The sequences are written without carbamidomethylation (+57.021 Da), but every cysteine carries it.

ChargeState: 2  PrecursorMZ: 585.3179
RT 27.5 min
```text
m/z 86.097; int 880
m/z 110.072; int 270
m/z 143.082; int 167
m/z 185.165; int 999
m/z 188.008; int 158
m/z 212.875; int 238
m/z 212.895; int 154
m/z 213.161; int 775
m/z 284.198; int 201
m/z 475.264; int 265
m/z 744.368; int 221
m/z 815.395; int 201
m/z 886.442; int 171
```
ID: VIAAAGPDAAASR 90%
Calculated monoisotopic mass: 1168.6200 Da | Bonds covered: 4 of 12 | Measured neutral mass: 1168.621 Da | Stretches of unproven order: V1-I2, G6-D8, A9-R13
Fragment ions: y5 (475.264), y8 +GPD (744.368), y10 +AA (886.442), b2 +VI (213.161), b3 +A (284.198), a2 (185.165), internal-AA (143.082), imm(L/I) (86.097)

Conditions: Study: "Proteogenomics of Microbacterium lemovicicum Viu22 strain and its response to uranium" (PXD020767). Species: Microbacterium sp. LEw-1055. The proteins were cleaved with trypsin. Instrument | Q Exactive HF.